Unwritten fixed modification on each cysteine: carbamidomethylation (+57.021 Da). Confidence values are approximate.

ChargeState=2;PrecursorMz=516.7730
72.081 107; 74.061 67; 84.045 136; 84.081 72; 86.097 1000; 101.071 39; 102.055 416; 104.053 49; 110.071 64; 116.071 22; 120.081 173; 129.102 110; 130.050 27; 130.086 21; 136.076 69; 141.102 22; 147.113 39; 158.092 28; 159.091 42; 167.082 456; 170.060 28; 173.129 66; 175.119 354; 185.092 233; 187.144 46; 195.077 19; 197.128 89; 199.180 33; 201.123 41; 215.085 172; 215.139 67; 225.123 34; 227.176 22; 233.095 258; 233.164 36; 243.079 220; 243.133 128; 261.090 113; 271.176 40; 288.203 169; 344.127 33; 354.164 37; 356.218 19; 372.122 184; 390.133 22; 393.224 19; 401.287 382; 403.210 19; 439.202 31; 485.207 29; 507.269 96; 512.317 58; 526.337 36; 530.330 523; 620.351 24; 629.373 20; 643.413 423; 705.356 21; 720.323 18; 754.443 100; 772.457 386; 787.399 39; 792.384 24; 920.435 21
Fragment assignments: 84.045 imm. E-H2O, 86.097 imm. L/I, 102.055 a1, 104.053 imm. M, 158.092 y1-NH3, 175.119 y1, 199.180 internal LI-CO, 215.139 internal EL-CO, 225.123 internal EL-H2O, 227.176 internal LI, 233.095 a2, 243.079 b2-H2O, 243.133 internal EL, 261.090 b2, 271.176 y2-NH3, 288.203 y2, 356.218 internal LEL, 372.122 b3-H2O, 390.133 b3, 401.287 y3, 485.207 b4-H2O, 512.317 y4-H2O, 530.330 y4, 643.413 y5, 754.443 y6-H2O, 772.457 y6
Hits:
1) EMELELIR (very strong)
Chemical formula: C44H77N11O15S
Error: -0.7 ppm
Matched intensity: 68%
Bonds covered: 6 of 7
Protein: Dipeptidyl peptidase 2 (NEMVEDRAFT_v1g84126, A7RK54)
Protein positions: 435-442
Stretches of unproven order: E1-M2

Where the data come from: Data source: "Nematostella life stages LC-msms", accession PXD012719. Biological source: Nematostella vectensis. The protein sample was treated with trypsin for digestion. Instrument: Q Exactive. These are deconvoluted peaks, so an ion of higher charge, the precursor included, can appear at its 1+ m/z.